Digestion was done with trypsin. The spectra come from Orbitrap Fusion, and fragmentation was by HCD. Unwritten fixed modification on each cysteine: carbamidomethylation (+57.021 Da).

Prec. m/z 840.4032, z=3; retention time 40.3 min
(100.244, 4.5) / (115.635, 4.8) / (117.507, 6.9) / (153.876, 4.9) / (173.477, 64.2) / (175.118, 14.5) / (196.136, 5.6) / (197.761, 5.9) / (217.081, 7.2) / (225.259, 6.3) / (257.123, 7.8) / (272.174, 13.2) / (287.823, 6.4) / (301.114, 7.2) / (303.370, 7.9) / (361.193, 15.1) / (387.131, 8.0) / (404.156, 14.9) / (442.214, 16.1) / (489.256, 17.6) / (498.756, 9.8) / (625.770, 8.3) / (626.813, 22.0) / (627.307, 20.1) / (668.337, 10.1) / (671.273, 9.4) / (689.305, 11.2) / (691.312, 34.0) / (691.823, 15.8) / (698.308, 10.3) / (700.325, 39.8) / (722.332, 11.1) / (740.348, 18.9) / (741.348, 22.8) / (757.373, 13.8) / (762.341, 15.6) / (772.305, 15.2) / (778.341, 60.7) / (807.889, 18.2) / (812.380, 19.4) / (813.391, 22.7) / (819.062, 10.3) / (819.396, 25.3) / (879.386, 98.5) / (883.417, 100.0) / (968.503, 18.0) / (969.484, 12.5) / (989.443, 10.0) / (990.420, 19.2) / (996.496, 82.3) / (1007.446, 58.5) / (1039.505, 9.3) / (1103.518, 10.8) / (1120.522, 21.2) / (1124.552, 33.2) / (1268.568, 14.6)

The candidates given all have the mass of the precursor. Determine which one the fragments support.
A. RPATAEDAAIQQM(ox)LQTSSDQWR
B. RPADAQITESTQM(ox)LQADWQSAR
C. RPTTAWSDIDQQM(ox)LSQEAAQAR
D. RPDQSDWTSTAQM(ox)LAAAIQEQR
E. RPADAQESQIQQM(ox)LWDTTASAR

The peptide is RPATAEDAAIQQM(ox)LQTSSDQWR (A).

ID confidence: confident, 99%
Matched peaks:
mz,ion
883.42,b9
879.39,y7
996.50,b10
778.34,y6
1007.45,y8
700.33,b13^2
691.31,y5
1124.55,b11
819.40,parent-CH4SO^3 iso1
741.35,b7
626.81,b12^2
1120.52,y9
812.38,b8
990.42,y8-NH3
968.50,a10
489.26,y3
442.21,b9^2
691.82,b13-NH3^2
762.34,y12^2
361.19,y2
404.16,int. QQM(ox)
175.12,y1
689.31,y11-H2O^2
1103.52,y9-NH3
698.31,y11^2
819.06,parent-CH4SO^3
989.44,y8-H2O
498.76,b10^2
625.77,y10-NH3^2
257.12,int. QQ